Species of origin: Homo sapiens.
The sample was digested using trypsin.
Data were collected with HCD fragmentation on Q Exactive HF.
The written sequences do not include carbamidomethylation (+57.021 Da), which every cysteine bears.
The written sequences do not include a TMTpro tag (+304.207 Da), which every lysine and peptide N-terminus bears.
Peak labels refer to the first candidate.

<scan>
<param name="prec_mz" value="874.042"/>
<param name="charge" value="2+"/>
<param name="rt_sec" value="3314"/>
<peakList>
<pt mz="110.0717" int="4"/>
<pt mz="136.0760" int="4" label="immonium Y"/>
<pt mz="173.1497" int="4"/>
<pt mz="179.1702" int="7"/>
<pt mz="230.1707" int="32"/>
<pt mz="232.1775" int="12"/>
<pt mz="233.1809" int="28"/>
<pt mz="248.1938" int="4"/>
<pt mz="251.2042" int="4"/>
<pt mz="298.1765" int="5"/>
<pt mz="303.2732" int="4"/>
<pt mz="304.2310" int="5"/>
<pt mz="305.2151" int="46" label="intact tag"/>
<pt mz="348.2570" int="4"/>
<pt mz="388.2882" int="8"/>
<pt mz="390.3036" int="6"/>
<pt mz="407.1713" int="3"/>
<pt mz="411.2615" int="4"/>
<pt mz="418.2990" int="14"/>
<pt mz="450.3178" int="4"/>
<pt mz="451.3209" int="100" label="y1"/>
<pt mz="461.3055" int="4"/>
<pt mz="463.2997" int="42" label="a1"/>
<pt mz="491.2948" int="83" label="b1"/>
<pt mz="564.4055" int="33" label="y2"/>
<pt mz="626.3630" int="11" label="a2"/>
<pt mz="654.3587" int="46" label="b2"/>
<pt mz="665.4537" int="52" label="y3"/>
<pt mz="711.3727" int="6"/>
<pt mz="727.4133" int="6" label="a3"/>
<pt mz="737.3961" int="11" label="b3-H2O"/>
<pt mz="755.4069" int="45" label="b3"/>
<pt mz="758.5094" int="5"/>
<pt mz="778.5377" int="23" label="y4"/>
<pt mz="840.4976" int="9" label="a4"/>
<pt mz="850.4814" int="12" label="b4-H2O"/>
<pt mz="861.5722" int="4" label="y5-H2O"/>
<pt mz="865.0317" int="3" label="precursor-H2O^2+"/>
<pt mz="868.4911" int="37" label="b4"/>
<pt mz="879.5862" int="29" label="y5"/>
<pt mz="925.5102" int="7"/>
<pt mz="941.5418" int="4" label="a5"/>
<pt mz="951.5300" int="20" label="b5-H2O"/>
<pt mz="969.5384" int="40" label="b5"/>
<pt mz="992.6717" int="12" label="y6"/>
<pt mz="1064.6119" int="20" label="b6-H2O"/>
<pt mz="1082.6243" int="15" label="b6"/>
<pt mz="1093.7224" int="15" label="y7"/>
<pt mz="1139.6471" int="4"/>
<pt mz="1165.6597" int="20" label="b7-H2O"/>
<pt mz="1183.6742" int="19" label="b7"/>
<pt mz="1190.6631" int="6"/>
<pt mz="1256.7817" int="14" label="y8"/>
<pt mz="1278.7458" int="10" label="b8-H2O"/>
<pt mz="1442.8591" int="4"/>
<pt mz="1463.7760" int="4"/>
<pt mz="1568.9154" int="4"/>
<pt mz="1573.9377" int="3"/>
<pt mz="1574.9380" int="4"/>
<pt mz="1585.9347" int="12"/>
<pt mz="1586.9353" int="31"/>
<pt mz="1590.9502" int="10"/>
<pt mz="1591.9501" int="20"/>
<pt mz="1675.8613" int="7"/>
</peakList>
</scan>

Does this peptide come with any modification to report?
No modifications to list.

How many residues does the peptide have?
9 amino acid residues.

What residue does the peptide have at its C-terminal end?
K (lysine).

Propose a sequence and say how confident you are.
* WYTLTLTIK (confidence 99%)

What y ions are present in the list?
y1, y2, y3, y4, y5, y6, y7 and y8.

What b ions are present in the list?
b1, b2, b3, b4, b5, b6 and b7.

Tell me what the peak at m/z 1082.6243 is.
The signal at m/z 1082.6243 corresponds to b6, namely the first 6 residues (WYTLTL), charge 1+.

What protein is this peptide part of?
Galactocerebrosidase (GALC, P54803), residues 629 to 637.